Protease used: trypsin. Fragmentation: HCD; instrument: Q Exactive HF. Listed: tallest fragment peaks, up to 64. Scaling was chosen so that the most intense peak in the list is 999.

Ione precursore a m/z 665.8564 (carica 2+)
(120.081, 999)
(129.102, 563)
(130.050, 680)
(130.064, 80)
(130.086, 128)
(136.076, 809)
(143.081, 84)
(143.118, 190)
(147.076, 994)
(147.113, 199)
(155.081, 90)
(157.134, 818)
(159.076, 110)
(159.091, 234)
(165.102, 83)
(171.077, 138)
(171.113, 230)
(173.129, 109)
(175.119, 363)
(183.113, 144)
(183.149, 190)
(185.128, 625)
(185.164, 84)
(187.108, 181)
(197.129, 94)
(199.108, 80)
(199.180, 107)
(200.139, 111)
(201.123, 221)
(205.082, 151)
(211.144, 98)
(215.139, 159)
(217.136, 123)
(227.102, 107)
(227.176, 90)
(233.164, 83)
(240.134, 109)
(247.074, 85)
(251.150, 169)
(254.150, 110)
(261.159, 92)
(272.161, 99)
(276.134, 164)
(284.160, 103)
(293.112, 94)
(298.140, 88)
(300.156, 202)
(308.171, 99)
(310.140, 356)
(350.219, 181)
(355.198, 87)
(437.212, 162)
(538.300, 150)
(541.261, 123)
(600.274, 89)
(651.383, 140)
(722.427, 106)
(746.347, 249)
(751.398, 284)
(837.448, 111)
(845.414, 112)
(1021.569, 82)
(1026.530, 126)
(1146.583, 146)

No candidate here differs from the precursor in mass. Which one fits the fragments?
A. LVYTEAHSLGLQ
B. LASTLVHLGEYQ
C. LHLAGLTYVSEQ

Answer: B

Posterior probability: 0.99
Identified fragments:
* 130.050 = y1-NH3+
* 136.076 = imm. Y
* 147.076 = y1+
* 157.134 = a2+
* 185.128 = b2+
* 254.150 = b3-H2O+
* 272.161 = b3+
* 293.112 = y2-NH3+
* 300.156 = int LGE
* 308.171 = int HLG
* 310.140 = y2+
* 350.219 = int LVH
* 355.198 = b4-H2O+
* 437.212 = int HLGE
* 722.427 = b7+
* 746.347 = y6+
* 845.414 = y7+
* 1021.569 = b10+
* 1146.583 = y10+